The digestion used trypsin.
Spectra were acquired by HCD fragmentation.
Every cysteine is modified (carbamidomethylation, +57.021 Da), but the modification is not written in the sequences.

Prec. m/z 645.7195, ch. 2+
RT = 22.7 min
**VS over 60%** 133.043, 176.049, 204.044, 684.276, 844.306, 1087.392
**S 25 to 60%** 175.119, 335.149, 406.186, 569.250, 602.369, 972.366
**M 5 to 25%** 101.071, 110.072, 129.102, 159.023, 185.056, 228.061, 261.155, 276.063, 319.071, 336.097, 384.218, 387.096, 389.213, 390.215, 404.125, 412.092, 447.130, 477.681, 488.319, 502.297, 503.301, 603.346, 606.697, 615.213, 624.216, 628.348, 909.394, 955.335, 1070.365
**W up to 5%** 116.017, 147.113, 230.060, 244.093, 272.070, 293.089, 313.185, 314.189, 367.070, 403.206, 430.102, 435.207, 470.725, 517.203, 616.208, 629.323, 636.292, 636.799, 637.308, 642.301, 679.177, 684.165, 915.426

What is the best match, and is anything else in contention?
{"[Carbamyl]-CDQCDYACR": "99%"}

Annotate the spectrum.
immonium Q (101.071), immonium C(cam) (133.043), y1 (175.119), a1 (176.049), b1 (204.044), DQ internal (244.093), CD internal (276.063), b2 (319.071), y2 (335.149), DQC internal (404.125), y3 (406.186), b3-17 (430.102), b3 (447.130), y7-18^2+ (477.681), y4 (569.250), y5 (684.276), y6 (844.306), y7-17 (955.335), y7 (972.366), y8-17 (1070.365), y8 (1087.392)

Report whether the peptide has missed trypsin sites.
Zero missed sites.

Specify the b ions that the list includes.
b1, b2 and b3.